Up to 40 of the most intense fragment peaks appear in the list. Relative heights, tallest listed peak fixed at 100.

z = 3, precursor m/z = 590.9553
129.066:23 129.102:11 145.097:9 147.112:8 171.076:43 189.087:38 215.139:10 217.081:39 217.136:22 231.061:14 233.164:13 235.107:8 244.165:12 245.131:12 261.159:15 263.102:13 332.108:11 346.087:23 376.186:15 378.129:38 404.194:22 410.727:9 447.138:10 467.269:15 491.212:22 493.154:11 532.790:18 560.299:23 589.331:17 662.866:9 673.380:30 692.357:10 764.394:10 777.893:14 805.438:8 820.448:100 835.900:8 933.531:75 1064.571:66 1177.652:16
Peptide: TDDDFLMIFLRPC[+57.0215]K (0.99)
Modified residues: carbamidomethylation on C13
Chemical formula: C79H123N19O23S2
Calculated mass: 1769.8481 Da
Matched intensity: 85%
Bond coverage: 11 of 13
Species: Nasonia vitripennis
Residues whose order the peaks leave open: T1-D2, P12-C13
Assignments:
147.11 y1
404.19 y3
560.30 y4
673.38 y5
820.45 y6
410.73 y6²⁺
933.53 y7
467.27 y7²⁺
1064.57 y8
532.79 y8²⁺
1177.65 y9
589.33 y9²⁺
662.87 y10²⁺
777.89 y12²⁺
217.08 b2
332.11 b3
447.14 b4
129.10 y1-H2O
189.09 a2
217.14 LM-CO internal
231.06 DD internal
233.16 FL-CO internal
235.11 DF-CO internal
245.13 LM internal
261.16 FL internal
263.10 DF internal
346.09 DDD internal
376.19 DFL internal
378.13 DDF internal
491.21 DDFL internal
493.15 DDDF internal

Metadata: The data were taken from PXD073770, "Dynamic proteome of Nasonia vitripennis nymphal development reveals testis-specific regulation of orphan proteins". The sample under study is from Nasonia vitripennis. The protease used was trypsin. Spectra were acquired on Q Exactive HF.